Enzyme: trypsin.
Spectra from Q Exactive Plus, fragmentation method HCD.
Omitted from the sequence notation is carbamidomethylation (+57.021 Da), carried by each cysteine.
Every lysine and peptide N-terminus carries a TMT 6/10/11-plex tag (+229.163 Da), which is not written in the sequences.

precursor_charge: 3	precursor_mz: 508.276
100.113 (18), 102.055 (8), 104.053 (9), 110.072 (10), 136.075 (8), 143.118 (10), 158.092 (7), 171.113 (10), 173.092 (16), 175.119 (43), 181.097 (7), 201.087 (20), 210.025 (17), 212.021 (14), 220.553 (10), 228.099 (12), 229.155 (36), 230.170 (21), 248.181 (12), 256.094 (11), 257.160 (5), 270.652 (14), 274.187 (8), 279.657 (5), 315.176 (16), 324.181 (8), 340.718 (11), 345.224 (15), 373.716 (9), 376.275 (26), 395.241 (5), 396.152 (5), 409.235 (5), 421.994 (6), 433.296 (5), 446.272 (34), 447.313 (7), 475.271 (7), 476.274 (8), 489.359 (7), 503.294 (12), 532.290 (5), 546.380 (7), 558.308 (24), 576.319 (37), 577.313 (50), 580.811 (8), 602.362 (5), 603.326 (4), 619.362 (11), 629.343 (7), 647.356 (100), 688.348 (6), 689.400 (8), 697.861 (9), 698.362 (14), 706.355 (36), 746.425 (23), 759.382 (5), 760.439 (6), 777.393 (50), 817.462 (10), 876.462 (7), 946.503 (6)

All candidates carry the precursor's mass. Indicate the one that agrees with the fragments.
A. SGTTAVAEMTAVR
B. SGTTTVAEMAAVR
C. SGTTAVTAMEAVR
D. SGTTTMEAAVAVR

Chosen: A (SGTTAVAEMTAVR).

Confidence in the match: very high
Ions assigned: 175.119: y1+ +R; 274.187: y2+ +V; 345.224: y3+ +A; 446.272: y4+ +T; 577.313: y5+ +M; 706.355: y6+ +E; 777.393: y7+ +A; 876.462: y8+ +V; 475.271: b3+ +SGT; 576.319: b4+ +T; 647.356: b5+ +A; 746.425: b6+ +V; 817.462: b7+ +A; 946.503: b8+ +E; 158.092: y1-NH3+; 257.160: y2-NH3+; 688.348: y6-H2O+; 759.382: y7-H2O+; 558.308: b4-H2O+; 629.343: b5-H2O+; 619.362: a5+; 143.118: internal AV-CO; 171.113: internal AV; 173.092: internal TA; 201.087: internal AE; 102.055: E immonium; 104.053: M immonium; 230.170: tag ion